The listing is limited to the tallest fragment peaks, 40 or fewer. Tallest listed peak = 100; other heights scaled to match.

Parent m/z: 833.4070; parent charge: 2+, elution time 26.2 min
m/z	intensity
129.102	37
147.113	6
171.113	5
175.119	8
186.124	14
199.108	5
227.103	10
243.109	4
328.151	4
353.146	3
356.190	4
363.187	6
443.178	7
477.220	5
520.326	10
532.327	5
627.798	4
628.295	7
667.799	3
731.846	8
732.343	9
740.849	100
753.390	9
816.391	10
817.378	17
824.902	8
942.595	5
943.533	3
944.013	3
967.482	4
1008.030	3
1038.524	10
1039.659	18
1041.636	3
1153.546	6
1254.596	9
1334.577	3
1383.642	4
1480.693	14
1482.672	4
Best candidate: GKPETDAVDRSFSEK
Probability correct: 0.99
Mods: none | Explained intensity: 72% | Bond coverage: 9 of 14 | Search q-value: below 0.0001 | Species: Mus musculus
Fragment ions:
740.85: y13(2+)
129.10: y1-H2O
1480.69: y13
186.12: b2
227.10: int. PE
1038.52: y9
1254.60: y11
753.39: y6
732.34: y13-NH3(2+)
824.90: parent-NH3(2+)
731.85: y13-H2O(2+)
443.18: int. PETD
628.30: b6
147.11: y1
1153.55: y10
363.19: y3
171.11: int. AV
199.11: int. PE-CO
627.80: y11(2+)
328.15: int. PET
1383.64: y12
967.48: y8

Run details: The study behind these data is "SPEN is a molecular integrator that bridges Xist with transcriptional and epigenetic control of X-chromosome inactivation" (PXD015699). Derived from Mus musculus. The sample: material: nuclear extract; extract: GFP-trap immunoprecipitate. Proteins were subjected to digestion with trypsin. How were the spectra acquired? On Q Exactive HF-X, using HCD.